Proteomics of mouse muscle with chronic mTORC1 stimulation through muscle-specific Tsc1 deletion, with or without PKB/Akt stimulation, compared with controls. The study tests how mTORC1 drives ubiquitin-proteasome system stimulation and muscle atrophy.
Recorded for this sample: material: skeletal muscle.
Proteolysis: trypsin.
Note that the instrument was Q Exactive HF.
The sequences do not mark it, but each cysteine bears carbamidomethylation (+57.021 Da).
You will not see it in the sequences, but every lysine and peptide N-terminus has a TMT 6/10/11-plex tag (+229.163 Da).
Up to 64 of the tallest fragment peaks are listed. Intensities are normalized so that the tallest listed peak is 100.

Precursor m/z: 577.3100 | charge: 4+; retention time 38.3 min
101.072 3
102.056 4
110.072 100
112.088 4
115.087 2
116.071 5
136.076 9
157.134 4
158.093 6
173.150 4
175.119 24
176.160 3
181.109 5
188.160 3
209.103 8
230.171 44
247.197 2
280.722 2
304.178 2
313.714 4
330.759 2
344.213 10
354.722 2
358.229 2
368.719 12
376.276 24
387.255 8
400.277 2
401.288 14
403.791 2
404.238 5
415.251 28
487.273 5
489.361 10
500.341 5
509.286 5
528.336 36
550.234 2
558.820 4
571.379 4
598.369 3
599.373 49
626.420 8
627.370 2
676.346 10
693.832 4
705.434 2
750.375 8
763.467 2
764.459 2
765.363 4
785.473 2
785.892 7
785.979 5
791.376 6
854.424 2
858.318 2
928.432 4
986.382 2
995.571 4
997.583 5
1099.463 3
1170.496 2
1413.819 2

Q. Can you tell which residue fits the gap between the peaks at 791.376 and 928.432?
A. The interval measures 137.056 and matches histidine (H), residue mass 137.059.

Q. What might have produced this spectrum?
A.
  NALAHALQSSRHDCDLLR (99%)

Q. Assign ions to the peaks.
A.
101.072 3 Q immonium
102.056 4 none
110.072 100 H immonium
112.088 4 R-NH3 immonium
115.087 2 none
116.071 5 none
136.076 9 none
157.134 4 none
158.093 6 y1-NH3+
173.150 4 none
175.119 24 y1+
176.160 3 none
181.109 5 int AH-CO
188.160 3 none
209.103 8 int AH
230.171 44 cleaved tag
247.197 2 none
280.722 2 none
304.178 2 none
313.714 4 none
330.759 2 none
344.213 10 b1+
354.722 2 none
358.229 2 none
368.719 12 b5++
376.276 24 none
387.255 8 a2+
400.277 2 none
401.288 14 y3+
403.791 2 none
404.238 5 b6++
415.251 28 b2+
487.273 5 none
489.361 10 none
500.341 5 a3+
509.286 5 none
528.336 36 b3+
550.234 2 none
558.820 4 none
571.379 4 a4+
598.369 3 none
599.373 49 b4+
626.420 8 none
627.370 2 none
676.346 10 y5+
693.832 4 y11++
705.434 2 none
750.375 8 y12++
763.467 2 none
764.459 2 none
765.363 4 none
785.473 2 none
785.892 7 y13++
785.979 5 none
791.376 6 y6+
854.424 2 y14++
858.318 2 none
928.432 4 y7+
986.382 2 none
995.571 4 none
997.583 5 none
1099.463 3 none
1170.496 2 none
1413.819 2 none

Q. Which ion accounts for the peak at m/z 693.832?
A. m/z 693.832: y11++, the last 11 residues (QSSRHDCDLLR), charge 2+.

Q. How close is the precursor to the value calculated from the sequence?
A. Computed m/z 577.3051, giving +8.5 ppm error.

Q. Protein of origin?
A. Myosin-2 (Myh2, G3UW82), residues 1334 to 1351; it is shared, with other genes numbering 4.

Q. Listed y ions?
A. y1, y3, y5, y6, y7, y11, y12, y13 and y14.